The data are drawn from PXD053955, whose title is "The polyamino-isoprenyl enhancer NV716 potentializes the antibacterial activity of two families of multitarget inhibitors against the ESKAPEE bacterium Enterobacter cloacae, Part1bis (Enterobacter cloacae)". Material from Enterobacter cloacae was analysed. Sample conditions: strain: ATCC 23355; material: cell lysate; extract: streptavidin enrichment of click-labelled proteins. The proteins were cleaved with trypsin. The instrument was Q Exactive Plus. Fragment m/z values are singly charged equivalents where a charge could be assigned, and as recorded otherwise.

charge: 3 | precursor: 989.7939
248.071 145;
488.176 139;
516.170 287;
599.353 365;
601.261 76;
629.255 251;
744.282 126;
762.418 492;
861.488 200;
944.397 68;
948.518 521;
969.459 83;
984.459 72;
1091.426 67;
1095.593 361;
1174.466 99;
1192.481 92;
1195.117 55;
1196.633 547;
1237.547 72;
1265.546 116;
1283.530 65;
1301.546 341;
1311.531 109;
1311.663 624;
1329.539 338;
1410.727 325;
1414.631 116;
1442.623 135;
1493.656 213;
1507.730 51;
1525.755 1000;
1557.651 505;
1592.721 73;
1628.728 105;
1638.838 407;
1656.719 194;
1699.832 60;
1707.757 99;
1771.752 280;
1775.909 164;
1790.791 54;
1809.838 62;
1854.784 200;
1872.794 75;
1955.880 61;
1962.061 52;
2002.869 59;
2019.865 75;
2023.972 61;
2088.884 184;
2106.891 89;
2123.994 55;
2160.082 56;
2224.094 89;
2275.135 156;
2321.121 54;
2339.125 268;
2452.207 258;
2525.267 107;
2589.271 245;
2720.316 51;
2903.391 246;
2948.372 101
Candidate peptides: {"SC(cam)MHLDTVM(ox)THIDVDTFSVYPEVVR": "high"}
PTMs: carbamidomethylation on C2 and oxidation on M9 | Elemental formula: C128H199N33O42S3 | Theoretical neutral mass: 2966.3613 Da | Precursor mass error: -0.5 ppm | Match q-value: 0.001 | Order not shown by the fragments: S1-C2, T7-V8, P21-R25
Peak assignments:
m/z 248.071: b2
m/z 488.176: a4
m/z 516.170: b4
m/z 599.353: y5
m/z 601.261: a5
m/z 629.255: b5
m/z 744.282: b6
m/z 762.418: y6
m/z 861.488: y7
m/z 944.397: b8
m/z 948.518: y8
m/z 1091.426: b9
m/z 1095.593: y9
m/z 1174.466: b10-H2O
m/z 1192.481: b10
m/z 1196.633: y10
m/z 1265.546: b11-CH4SO
m/z 1301.546: a11
m/z 1311.531: b11-H2O
m/z 1311.663: y11
m/z 1329.539: b11
m/z 1410.727: y12
m/z 1414.631: a12
m/z 1442.623: b12
m/z 1493.656: b13-CH4SO
m/z 1525.755: y13
m/z 1557.651: b13
m/z 1592.721: b14-CH4SO
m/z 1628.728: a14
m/z 1638.838: y14
m/z 1656.719: b14
m/z 1707.757: b15-CH4SO
m/z 1771.752: b15
m/z 1775.909: y15
m/z 1854.784: b16-H2O
m/z 1872.794: b16
m/z 2019.865: b17
m/z 2023.972: y17
m/z 2088.884: b18-H2O
m/z 2106.891: b18
m/z 2224.094: y19
m/z 2275.135: y20-CH4SO
m/z 2321.121: y20-H2O
m/z 2339.125: y20
m/z 2452.207: y21
m/z 2525.267: y22-CH4SO
m/z 2589.271: y22
m/z 2720.316: y23